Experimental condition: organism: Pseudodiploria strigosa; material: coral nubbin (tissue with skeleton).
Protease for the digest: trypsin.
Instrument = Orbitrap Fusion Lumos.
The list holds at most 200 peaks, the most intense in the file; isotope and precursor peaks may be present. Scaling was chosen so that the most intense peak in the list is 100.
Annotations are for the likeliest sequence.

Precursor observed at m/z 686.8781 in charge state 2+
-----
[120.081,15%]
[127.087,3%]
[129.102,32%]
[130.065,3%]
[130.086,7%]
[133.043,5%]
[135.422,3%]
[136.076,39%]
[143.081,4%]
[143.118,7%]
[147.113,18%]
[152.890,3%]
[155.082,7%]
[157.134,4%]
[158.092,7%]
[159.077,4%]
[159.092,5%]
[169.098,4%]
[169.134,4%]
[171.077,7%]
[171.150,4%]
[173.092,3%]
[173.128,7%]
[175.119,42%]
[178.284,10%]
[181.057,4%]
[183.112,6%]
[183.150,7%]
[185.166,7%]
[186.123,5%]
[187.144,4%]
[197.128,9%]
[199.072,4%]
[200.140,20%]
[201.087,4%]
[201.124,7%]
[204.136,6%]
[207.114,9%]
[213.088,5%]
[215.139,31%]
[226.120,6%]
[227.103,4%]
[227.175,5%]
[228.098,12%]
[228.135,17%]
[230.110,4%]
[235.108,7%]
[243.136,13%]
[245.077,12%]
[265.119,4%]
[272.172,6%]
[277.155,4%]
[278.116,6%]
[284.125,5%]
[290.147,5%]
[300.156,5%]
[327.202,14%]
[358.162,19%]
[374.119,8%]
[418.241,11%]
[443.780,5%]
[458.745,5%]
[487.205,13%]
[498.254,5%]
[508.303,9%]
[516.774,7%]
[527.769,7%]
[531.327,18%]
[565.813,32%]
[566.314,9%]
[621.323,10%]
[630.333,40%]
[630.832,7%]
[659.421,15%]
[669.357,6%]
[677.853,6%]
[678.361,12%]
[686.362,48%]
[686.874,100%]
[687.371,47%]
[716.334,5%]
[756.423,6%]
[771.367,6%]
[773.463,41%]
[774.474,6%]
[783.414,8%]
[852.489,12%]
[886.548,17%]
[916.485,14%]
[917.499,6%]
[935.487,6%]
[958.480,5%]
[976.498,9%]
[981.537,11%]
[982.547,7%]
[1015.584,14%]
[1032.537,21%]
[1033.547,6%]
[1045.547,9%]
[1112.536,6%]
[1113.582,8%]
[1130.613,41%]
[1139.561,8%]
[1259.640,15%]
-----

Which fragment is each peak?
175.119 is y1, 290.147 is y2, 418.241 is y3, 531.327 is y4, 659.421 is y5, 773.463 is y6, 886.548 is y7, 443.780 is y7²⁺, 1015.584 is y8, 508.303 is y8²⁺, 1130.613 is y9, 565.813 is y9²⁺, 630.333 is y10²⁺, 243.136 is b2, 358.162 is b3, 487.205 is b4, 158.092 is y1-NH3, 1113.582 is y9-NH3, 621.323 is y10-H2O²⁺, 215.139 is a2, 678.361 is prec-NH3²⁺, 686.874 is prec²⁺, 200.140 is int(IN-CO), 228.135 is int(IN), 245.077 is int(ED), 374.119 is int(EDE), 566.314 is y9²⁺ iso1, 630.832 is y10²⁺ iso1, 687.371 is prec²⁺ iso1

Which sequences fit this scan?
IEDEINKLKDR
ID confidence: 99%

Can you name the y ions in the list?
y1, y2, y3, y4, y5, y6, y7, y8, y9 and y10.

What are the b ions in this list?
b2, b3 and b4.